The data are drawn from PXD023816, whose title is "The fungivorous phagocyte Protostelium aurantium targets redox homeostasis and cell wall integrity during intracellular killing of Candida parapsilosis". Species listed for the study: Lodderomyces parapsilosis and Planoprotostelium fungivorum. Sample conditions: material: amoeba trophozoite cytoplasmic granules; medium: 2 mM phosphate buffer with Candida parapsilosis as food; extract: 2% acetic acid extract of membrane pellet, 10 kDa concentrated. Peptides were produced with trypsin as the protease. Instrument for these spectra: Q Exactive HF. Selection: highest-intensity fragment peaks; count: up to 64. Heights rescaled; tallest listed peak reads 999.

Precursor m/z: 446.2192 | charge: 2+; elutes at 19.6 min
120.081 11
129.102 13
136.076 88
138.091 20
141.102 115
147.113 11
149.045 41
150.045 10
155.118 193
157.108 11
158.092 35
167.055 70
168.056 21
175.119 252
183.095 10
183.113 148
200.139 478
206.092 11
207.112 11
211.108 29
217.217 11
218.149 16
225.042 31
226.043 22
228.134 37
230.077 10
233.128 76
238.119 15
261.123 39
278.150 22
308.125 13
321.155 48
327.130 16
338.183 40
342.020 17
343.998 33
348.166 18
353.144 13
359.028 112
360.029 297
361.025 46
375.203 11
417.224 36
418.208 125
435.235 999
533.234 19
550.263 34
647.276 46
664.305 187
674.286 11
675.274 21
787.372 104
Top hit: NINDPYR
Match probability: 99%
Modified residues: none | Calculated mass: 890.4246 Da | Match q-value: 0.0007 | Observed mass: 890.424 Da | Stretches of unproven order: N1-I2
Interpreted peaks:
435.235	y3+
200.139	a2+
175.119	y1+
664.305	y5+
418.208	y3-NH3+
136.076	imm Y
233.128	int. PY-CO
321.155	y2-NH3+
647.276	y5-NH3+
338.183	y2+
261.123	int. PY
228.134	b2+
417.224	y3-H2O+
158.092	y1-NH3+
550.263	y4+
211.108	b2-NH3+
533.234	y4-NH3+
327.130	int. NDP
157.108	y1-H2O+
230.077	int. ND